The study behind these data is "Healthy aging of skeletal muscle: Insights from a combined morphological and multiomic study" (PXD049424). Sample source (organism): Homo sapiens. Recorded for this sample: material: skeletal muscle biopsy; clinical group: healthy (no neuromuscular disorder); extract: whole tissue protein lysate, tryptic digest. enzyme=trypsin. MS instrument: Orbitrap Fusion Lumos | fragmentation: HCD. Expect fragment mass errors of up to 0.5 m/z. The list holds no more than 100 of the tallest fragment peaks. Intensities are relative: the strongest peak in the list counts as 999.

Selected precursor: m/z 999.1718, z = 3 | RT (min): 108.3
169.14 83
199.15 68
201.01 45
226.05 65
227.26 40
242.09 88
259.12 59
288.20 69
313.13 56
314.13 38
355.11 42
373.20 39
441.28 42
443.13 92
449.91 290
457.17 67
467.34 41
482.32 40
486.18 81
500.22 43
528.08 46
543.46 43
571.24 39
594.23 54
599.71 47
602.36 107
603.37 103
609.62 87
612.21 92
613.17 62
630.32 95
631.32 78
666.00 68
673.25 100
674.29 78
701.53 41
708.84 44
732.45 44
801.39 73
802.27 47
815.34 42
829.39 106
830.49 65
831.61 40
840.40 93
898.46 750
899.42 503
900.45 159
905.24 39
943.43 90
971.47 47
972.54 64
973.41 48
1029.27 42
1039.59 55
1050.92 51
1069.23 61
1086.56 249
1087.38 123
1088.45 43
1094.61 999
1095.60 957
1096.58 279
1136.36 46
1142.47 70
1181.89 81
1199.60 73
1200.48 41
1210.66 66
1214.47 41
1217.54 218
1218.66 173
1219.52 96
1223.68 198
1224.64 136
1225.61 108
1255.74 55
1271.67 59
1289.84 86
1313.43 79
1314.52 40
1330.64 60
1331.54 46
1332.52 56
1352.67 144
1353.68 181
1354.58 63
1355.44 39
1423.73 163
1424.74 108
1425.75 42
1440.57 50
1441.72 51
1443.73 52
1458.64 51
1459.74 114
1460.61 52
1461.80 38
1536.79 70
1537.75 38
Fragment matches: a2 199.15 | y2 288.20 | y8(2+) 449.91 | b5 486.18 | y5 602.36 | b7-H2O or y11(2+) 612.21 | b7 630.32 | y6 673.25 | y7 801.39 | y7+i 802.27 | b9 840.40 | y8 898.46 | y8+i 899.42 | a10 943.43 | b10 971.47 | b11 1086.56 | b11+i 1087.38 | y10 1094.61 | b12-H2O 1199.60 | b12-H2O+i 1200.48 | b12 1217.54 | b12+i 1218.66 | y11 1223.68 | y11+i 1224.64 | b25(2+) 1289.84 | b13 1330.64 | b13+i 1331.54 | y12 1352.67 | y13 1423.73 | y13+i 1424.74 | b14 1458.64 | y14 1536.79 | y14+i 1537.75
Match: LLGSDGSPLMDMLQLAEEPVPQAGQELR at M+1, probability 90%
Modifications: none
Monoisotopic mass: 2993.4838 Da
Intensity explained: 51%
Bond coverage: 18 of 27
Organism: Homo sapiens